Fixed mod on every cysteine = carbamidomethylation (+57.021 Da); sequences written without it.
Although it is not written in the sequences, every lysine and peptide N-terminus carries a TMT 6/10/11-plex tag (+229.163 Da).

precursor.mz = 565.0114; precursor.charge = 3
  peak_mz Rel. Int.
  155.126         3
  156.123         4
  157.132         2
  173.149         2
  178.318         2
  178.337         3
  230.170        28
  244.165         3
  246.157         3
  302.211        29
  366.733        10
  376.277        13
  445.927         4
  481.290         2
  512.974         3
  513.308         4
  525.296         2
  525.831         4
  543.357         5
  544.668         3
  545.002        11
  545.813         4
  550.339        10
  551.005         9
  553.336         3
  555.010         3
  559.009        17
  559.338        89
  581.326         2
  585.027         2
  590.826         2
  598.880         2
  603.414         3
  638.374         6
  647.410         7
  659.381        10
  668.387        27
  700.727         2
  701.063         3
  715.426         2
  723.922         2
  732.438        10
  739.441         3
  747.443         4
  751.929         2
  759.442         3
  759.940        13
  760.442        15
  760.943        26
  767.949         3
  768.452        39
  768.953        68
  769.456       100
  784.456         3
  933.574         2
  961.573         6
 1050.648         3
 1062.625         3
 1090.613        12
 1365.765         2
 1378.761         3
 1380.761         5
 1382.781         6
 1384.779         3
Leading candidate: GKSTEEARK
Match probability: 0.99
Modifications: only the fixed ones
Chemical formula: C64[13C]12H132N17[15N]3O22
Mass error: -0.9 ppm
Share of listed intensity explained: 34%
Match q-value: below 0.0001
From protein: Glucose-6-phosphate isomerase (GPI, P06744)
Protein's organism: Homo sapiens
Stretches of unproven order: G1-K2, S3-E5
Ion assignments:
cleaved tag	230.170
y3^2	302.211
y4^2	366.733
y1	376.277
b5^2	481.290
y7^2	525.296
b6^2	545.813
prec-H2O^3	559.009
prec-NH3^3	559.338
b7^2	581.326
y3	603.414
b8^2	659.381
y4-NH3	715.426
a5	933.574
b5	961.573
a6	1062.625
b6	1090.613

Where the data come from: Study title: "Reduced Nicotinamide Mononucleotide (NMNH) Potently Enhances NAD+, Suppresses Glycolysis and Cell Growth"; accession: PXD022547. Material from Homo sapiens was analysed. Sample details: material: cultured cells. Proteins were subjected to digestion with trypsin. Fragmentation was carried out by HCD, with Orbitrap Fusion Lumos as the instrument.